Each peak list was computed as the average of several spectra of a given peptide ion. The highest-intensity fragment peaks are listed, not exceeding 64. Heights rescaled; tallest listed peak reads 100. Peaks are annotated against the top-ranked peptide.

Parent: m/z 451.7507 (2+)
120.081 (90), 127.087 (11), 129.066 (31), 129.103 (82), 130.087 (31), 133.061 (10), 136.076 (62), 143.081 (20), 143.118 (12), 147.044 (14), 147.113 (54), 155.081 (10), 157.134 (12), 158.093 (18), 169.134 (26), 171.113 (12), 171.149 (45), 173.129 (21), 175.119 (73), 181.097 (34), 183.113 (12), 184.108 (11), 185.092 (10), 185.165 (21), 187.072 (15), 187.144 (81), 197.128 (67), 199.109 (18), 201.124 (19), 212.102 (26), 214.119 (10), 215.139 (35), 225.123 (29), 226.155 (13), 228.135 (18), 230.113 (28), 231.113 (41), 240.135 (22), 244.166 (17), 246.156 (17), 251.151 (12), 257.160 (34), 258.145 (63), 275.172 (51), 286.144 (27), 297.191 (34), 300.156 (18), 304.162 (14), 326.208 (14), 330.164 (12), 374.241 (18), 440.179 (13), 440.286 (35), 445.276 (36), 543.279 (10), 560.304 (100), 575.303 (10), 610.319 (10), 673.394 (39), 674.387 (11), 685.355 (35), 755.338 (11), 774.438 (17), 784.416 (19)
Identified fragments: 129.066 b2+, 129.103 y1-H2O+, 130.087 y1-NH3+, 147.113 y1+, 212.102 b3-H2O+, 230.113 b3+, 257.160 y2-H2O+, 258.145 y2-NH3+, 275.172 y2+, 286.144 int DAV, 300.156 int LDA, 330.164 int TLD, 374.241 y3+, 445.276 y4+, 543.279 y5-NH3+, 560.304 y5+, 610.319 b7-H2O+, 673.394 y6+, 674.387 y6+ isotope, 774.438 y7+
Likeliest peptide: GATLDAVQK [99%]
Modified residues: none; Formula: C38H67N11O14; Calculated mass: 901.4869 Da; Intensity explained: 38%; Backbone bonds with an ion: 7 of 8; Taxon: Escherichia coli; Order not shown by the fragments: G1-A2

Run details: Species sampled: Escherichia coli. Fragmentation method: HCD.